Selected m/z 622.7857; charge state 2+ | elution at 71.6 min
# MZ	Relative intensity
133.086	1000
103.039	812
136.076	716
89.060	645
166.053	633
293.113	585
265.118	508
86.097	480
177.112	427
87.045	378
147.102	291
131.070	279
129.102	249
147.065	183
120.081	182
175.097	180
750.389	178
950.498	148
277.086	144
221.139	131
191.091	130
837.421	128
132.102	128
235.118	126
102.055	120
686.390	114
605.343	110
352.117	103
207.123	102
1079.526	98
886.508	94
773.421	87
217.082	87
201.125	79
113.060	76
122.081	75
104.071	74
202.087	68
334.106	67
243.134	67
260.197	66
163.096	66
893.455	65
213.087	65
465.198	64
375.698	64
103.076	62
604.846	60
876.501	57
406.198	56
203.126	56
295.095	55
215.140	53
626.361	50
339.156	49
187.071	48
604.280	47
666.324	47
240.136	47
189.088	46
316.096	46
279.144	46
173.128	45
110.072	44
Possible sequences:
1) KEFNFNLGEM[Oxidation] [0.99]
Formula: C55H81N13O18S | Calculated monoisotopic mass: 1243.5543 Da | Precursor mass error: +2.0 ppm | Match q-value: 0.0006 | Protein match: Magnesium transporter NIPA1 (NIPA1, Q7RTP0) | Protein positions: 312-321 | Measured neutral mass: 1243.557 Da | Residues the ladder does not order: K1-F5
What each peak is:
m/z 166.053: y1
m/z 295.095: y2
m/z 352.117: y3
m/z 465.198: y4
m/z 666.324: b5
m/z 893.455: b7
m/z 1079.526: b9
m/z 277.086: y2-H2O
m/z 334.106: y3-H2O
m/z 240.136: b2-H2O
m/z 86.097: immonium L/I
m/z 102.055: immonium E
m/z 120.081: immonium F

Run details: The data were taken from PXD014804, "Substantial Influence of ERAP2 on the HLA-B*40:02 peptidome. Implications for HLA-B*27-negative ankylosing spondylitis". The sample was sourced from Homo sapiens. Sample conditions: strain: HMy2.C1R transfected with HLA-B*40:02; material: B lymphoblastoid cells; extract: HLA class I-bound peptides (W6/32 immunoaffinity, acid elution). Protease: none. The spectra come from Q Exactive, and fragmentation was by HCD.